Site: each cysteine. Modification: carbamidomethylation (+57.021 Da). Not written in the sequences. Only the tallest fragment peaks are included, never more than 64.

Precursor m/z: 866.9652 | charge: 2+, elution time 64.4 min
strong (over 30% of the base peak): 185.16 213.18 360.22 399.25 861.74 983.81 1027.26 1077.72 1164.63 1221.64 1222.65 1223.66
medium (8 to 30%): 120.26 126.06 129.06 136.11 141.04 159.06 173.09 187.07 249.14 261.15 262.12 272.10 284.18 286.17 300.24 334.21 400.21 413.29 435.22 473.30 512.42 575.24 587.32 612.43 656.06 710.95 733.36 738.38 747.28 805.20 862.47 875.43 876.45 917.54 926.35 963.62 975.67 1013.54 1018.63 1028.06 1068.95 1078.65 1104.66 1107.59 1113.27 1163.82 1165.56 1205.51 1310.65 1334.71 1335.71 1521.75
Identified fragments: y3 +GQR 360.22, y4 +I 473.30, y6 +FI 733.36, y7 +E 862.47, y8 +T 963.62, y10 +GS 1107.59, y11 +G 1164.63, y12 +G 1221.64, y13 +I 1334.71, b2 +LV 213.18, b3 +A 284.18, b4 +D 399.25, b5 +I 512.42, y2-NH3 286.17, a2 185.16, b4+i 400.21, y11+i 1165.56, y13+i 1335.71
Match: LVADIGGGSTEFIIGQR (confidence 99%)
Modified residues: none
Precursor mass error: +0.2 ppm
Bonds covered: 11 of 16
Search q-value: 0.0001
Measured neutral mass: 1731.916 Da

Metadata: Peptides were produced with trypsin as the protease. Tandem mass spectra were obtained on Orbitrap Fusion by means of HCD fragmentation. Fragments were measured at unit resolution, so match them within 0.5 m/z.